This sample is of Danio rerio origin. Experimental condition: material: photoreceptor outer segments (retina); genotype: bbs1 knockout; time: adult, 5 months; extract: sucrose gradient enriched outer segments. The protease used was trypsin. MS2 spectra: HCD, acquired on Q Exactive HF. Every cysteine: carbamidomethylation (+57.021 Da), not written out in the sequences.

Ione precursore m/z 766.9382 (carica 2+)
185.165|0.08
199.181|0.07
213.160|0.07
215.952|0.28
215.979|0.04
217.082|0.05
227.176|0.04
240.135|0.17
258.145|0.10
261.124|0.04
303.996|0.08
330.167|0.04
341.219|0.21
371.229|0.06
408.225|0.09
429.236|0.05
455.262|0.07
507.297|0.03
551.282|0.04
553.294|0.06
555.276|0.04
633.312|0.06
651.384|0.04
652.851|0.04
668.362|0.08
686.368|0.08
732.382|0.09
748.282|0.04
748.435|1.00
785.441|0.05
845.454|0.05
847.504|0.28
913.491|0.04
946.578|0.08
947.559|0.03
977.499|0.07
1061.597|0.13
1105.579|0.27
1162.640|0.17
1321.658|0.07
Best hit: GSLLTDVVPPVNPPK
P(correct): 99%
Close rivals: -
Modifications: none
Formula: C70H117N17O21
Calculated mass: 1531.8610 Da
Error: +0.6 ppm
Bond coverage: 9 of 14
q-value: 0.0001
From protein: Calmegin (clgn, Q08BY9)
Position in protein: 261-275
Protein's organism: Danio rerio
Observed mass: 1531.862 Da
Order taken from the database: G1-L3, P10-V11, P13-K15
Peak identities:
m/z 199.18: internal LL-CO
m/z 217.08: internal TD
m/z 227.18: internal LL
m/z 240.14: b3-H2O
m/z 258.15: b3
m/z 330.17: internal LTD
m/z 341.22: y3
m/z 371.23: b4
m/z 408.23: internal PPVN
m/z 455.26: y4
m/z 651.38: y6
m/z 668.36: b7-H2O
m/z 686.37: b7
m/z 748.44: y7
m/z 785.44: b8
m/z 847.50: y8
m/z 946.58: y9
m/z 1061.60: y10
m/z 1162.64: y11
Probable co-eluting peptide: VLDTPYLVNSAWR/2 at m/z 767.41, with b2 213.16, b4 429.24, y5 633.31, y6 732.38, y9 1105.58, y11 1321.66